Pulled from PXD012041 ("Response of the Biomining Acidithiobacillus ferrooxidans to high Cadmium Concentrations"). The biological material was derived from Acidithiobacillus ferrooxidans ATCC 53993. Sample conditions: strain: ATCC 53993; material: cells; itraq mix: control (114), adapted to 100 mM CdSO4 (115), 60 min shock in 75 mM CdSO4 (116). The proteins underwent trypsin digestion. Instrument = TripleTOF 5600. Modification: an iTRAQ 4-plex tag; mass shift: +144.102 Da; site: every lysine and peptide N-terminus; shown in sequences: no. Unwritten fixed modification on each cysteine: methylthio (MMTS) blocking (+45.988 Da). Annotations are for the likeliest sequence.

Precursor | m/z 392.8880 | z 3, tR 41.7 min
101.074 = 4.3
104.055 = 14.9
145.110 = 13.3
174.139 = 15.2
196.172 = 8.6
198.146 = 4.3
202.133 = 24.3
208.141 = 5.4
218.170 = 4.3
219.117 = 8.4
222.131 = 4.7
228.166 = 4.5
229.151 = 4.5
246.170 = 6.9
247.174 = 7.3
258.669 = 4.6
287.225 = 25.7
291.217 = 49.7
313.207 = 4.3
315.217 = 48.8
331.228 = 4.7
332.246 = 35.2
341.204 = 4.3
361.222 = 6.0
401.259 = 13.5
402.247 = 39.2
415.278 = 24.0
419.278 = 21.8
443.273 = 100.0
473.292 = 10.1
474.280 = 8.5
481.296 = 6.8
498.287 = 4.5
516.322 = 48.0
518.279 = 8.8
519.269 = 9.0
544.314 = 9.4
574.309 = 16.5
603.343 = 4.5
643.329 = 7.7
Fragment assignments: {"y1 +K": 291.217, "y2 +Q": 419.278, "y3 +P": 516.322, "y3²⁺": 258.669, "b1 +G": 202.133, "b2 +L": 315.217, "b3 +Q": 443.273, "b4 +M": 574.309, "y2-NH3": 402.247, "b5-H2O": 643.329, "a1": 174.139, "a2": 287.225, "a3": 415.278, "imm. M": 104.055, "whole tag": 145.110}
Interpretation: GLQMSPQK (confident)
Modifications: only the fixed ones
Formula: C45[13C]6H89N13[15N]2O14S
Precursor mass error: -13.1 ppm
Intensity explained: 70%
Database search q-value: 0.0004
Observed mass: 1175.642 Da